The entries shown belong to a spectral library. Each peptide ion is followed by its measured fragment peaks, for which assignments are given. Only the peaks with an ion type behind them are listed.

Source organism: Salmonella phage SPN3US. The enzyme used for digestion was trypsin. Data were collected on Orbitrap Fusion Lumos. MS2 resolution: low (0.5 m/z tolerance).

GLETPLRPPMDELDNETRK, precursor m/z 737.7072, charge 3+
129.06/753 [y1-H2O]
143.08/5879 [a2]
147.07/402 [y1]
171.06/3308 [b2]
300.12/1251 [b3]
383.14/340 [b4-H2O]
401.13/704 [b4]
404.18/1030 [y3]
438.23/419 [y7++]
647.32/1240 [y5]
762.27/877 [y6]
800.82/465 [y13++]
875.38/645 [y7]
897.21/956 [y15-H2O++]
906.01/10000 [y15++]
956.49/4307 [y16++]
1004.49/659 [y8]
1011.86/900 [y17-H2O++]
1021.01/2839 [y17++]
Reliability: 99%

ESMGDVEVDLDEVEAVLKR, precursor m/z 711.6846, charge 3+
175.17/5068 [y1]
586.40/3618 [y5 or y10++]
643.92/4116 [y11++]
693.37/10000 [y12++]
715.37/3705 [y6]
757.93/6412 [y13++]
807.36/4565 [y14++]
893.44/5539 [y16++]
Reliability: 99%

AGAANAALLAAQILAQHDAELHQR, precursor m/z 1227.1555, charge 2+
175.12/3191 [y1]
303.20/3079 [y2]
385.20/2524 [b5]
439.18/4946 [b6-NH3]
440.25/5127 [y3]
441.28/2096 [y3 M+1]
456.19/3962 [b6]
509.26/2107 [b7-H2O]
510.21/6323 [b7-NH3]
511.24/2473 [b7-NH3 M+1]
527.24/4443 [b7]
553.20/4895 [y4]
623.25/6665 [b8-NH3]
624.30/2366 [b8-NH3 M+1]
640.22/5713 [b8]
682.32/2896 [y5]
736.35/2664 [b9-NH3 or y6-NH3]
753.28/10000 [y6 or b9]
824.31/3853 [b10]
825.38/2396 [b10 M+1]
868.30/2981 [y7]
1005.35/3364 [y8]
1006.46/3882 [b12-NH3]
1133.39/2803 [y9]
1134.51/2190 [y9 M+1]
1204.45/3245 [y10]
1205.50/2671 [y10 M+1]
1317.50/2783 [y11]
1318.50/2391 [y11 M+1]
Reliability: 99%

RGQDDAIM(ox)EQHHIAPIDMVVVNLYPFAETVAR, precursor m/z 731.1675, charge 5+
104.15/513 [immonium M]
120.25/318 [immonium F]
136.19/2480 [immonium Y]
175.18/385 [y1]
214.23/591 [b2]
445.72/1830 [y8++]
446.37/1272 [y4]
457.32/394 [b4]
527.41/476 [y9++]
575.35/536 [y5]
643.37/263 [b6]
646.40/1136 [y6]
647.45/292 [y6 M+1]
648.89/10000 [b17+++]
692.63/5234 [b18+++]
718.06/1056 [b12++]
725.66/2866 [b19+++]
774.55/851 [b13++]
793.45/1000 [y7]
794.46/265 [y7 M+1]
809.82/1254 [b14++]
890.44/6084 [y8]
891.42/2111 [y8 M+1]
972.38/2288 [b17++]
1037.83/1605 [b18++]
1087.35/912 [b19++]
1137.13/487 [b20++]
Reliability: 99%